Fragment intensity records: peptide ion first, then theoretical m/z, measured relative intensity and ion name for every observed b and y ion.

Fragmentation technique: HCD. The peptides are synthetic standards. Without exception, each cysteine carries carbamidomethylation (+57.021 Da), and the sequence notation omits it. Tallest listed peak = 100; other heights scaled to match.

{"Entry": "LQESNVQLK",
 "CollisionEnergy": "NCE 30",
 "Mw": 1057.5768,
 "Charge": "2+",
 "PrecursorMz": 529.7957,
 "data": [[817.441, 100, "y7"], [242.150, 61, "b2"], [688.399, 26, "y6"], [147.113, 26, "y1"], [473.254, 18, "y8 2+"], [458.225, 9, "b4"], [260.197, 9, "y2"], [371.193, 9, "b3"], [388.255, 8, "y3"], [487.324, 4, "y4"]]}

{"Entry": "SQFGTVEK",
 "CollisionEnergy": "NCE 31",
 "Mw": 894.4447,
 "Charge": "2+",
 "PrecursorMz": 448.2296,
 "data": [[680.361, 100, "y6"], [216.098, 53, "b2"], [533.293, 34, "y5"], [147.113, 18, "y1"], [276.155, 18, "y2"], [375.224, 9, "y3"], [476.271, 5, "y4"], [363.166, 4, "b3"]]}

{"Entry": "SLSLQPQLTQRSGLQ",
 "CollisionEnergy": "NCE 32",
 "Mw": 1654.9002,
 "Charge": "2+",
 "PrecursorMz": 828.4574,
 "data": [[1127.617, 100, "y10"], [201.123, 20, "b2"], [288.155, 17, "b3"], [564.312, 10, "y10 2+"], [789.421, 10, "y7"], [1255.675, 9, "y11"], [902.505, 8, "y8"], [147.076, 4, "y1"], [401.239, 4, "b4"], [688.374, 3, "y6"], [1030.564, 3, "y9"], [560.315, 3, "y5"], [529.298, 3, "b5"], [1455.791, 2, "y13"], [260.160, 2, "y2"], [1368.759, 2, "y12"], [1396.754, 1, "b13"], [1252.701, 1, "b11"], [626.351, 1, "b6"], [867.493, 1, "b8"], [628.341, 1, "y11 2+"], [754.409, 1, "b7"], [1339.733, 1, "b12"], [670.370, 1, "b12 2+"], [1509.838, 1, "b14"]]}

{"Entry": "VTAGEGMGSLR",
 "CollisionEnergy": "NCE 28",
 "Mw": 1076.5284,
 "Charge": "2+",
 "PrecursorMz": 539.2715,
 "data": [[877.420, 100, "y9"], [806.383, 56, "y8"], [620.318, 49, "y6"], [201.123, 35, "b2"], [978.467, 20, "y10"], [432.257, 19, "y4"], [489.737, 14, "y10 2+"], [749.361, 14, "y7"], [439.213, 9, "y9 2+"], [563.297, 8, "y5"], [329.182, 4, "b4"], [458.225, 4, "b5"], [175.119, 3, "y1"], [375.235, 3, "y3"], [288.203, 2, "y2"], [403.695, 2, "y8 2+"], [375.184, 1, "y7 2+"], [646.286, 1, "b7"], [515.246, 1, "b6"], [272.160, 1, "b3"], [282.152, 1, "y5 2+"], [703.308, 1, "b8"]]}